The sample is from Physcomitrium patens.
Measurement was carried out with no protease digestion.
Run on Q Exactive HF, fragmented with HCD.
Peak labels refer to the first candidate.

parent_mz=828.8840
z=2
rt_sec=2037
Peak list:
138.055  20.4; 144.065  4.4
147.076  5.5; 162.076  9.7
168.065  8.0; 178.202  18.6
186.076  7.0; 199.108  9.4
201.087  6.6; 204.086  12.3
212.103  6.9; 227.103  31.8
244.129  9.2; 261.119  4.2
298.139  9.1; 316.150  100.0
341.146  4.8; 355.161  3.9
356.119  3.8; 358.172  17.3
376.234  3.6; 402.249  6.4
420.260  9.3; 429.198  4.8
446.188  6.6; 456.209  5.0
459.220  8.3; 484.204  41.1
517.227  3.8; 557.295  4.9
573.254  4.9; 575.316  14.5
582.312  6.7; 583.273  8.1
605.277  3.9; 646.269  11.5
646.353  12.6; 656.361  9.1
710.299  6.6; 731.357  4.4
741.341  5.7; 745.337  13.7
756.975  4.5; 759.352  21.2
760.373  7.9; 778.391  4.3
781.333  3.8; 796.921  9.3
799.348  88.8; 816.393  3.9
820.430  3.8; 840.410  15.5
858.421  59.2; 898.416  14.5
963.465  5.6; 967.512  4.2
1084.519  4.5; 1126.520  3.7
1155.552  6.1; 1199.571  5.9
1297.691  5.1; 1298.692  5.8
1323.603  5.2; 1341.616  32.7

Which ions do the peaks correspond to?
| m/z | ion |
|---|---|
| 316.15 | y3 |
| 573.25 | y6 |
| 799.35 | y8 |
| 898.42 | y9 |
| 446.19 | b4 |
| 517.23 | b5 |
| 646.27 | b6 |
| 759.35 | b7 |
| 858.42 | b8 |
| 1084.52 | b10 |
| 1155.55 | b11 |
| 1341.62 | b13 |
| 201.09 | y2-H2O |
| 298.14 | y3-H2O |
| 484.20 | y5-H2O |
| 781.33 | y8-H2O |
| 741.34 | b7-H2O |
| 840.41 | b8-H2O |
| 1323.60 | b13-H2O |
| 731.36 | a7 |
| 199.11 | int(PE-CO) |
| 227.10 | int(PE) |
| 244.13 | int(KD) |
| 355.16 | int(PEAG) |
| 429.20 | int(DAEI) |

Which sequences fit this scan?
DSKDAEIVPEAGEPEA (99%)

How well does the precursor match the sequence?
Calculation gives m/z 828.8836, hence an error of +0.5 ppm.

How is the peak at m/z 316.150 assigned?
The peak at m/z 316.150 is the ion y3, which here means the last 3 residues (PEA), charge 1+.